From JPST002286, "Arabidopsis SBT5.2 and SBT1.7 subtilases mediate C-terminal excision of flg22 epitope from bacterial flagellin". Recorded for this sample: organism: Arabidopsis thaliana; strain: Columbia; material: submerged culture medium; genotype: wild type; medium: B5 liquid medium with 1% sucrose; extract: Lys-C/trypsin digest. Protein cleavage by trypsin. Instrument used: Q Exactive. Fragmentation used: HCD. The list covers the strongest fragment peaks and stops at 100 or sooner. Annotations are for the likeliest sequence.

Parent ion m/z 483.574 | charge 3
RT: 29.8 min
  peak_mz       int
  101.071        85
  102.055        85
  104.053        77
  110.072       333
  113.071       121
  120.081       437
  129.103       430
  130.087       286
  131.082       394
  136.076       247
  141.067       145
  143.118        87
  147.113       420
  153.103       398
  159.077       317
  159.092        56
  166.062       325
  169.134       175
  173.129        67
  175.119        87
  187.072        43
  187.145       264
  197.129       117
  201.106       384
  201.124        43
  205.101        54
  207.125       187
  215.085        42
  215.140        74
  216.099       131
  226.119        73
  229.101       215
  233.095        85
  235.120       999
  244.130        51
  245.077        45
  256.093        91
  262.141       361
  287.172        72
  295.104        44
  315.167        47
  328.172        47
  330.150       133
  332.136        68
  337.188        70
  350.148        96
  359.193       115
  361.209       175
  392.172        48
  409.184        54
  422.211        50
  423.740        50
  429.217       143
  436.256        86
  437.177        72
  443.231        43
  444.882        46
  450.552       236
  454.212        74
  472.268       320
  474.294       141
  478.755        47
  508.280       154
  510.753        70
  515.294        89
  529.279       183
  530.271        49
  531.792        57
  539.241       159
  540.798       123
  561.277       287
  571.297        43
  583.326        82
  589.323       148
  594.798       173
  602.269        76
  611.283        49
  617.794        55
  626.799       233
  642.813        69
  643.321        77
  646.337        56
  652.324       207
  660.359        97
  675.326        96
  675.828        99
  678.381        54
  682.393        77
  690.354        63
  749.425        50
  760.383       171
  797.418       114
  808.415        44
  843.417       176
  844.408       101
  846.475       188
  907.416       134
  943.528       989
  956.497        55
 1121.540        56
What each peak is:
  147.11 y1 +K
  262.14 y2 +D
  359.19 y3 +P
  515.29 y4 +R
  646.34 y5 +M
  760.38 y6 +N
  907.42 y7 +M[Oxidation]
  454.21 y7^2+
  510.75 y8^2+ +I
  1121.54 y9 +T
  561.28 y9^2+
  626.80 y10^2+ +M
  675.33 y11^2+ +P
  450.55 y11^3+
  197.13 b2 +VP
  328.17 b3 +M
  429.22 b4 +T
  129.10 y1-H2O
  130.09 y1-NH3
  244.13 y2-H2O
  843.42 y7-CH4SO
  422.21 y7-CH4SO^2+
  956.50 y8-CH4SO
  478.76 y8-CH4SO^2+
  529.28 y9-CH4SO^2+
  594.80 y10-CH4SO^2+
  617.79 y10-H2O^2+
  643.32 y11-CH4SO^2+
  169.13 a2
  330.15 int(PMT)
  443.23 int(PMTI)
  104.05 imm(M)
  675.83 y11^2+ isotope
Match: VPMTIM[Oxidation]NMRPDK
Probability correct: 99%
PTMs: oxidation on M6 | Share of listed intensity explained: 32% | Backbone bonds with an ion: 11 of 11 | Order taken from the database: none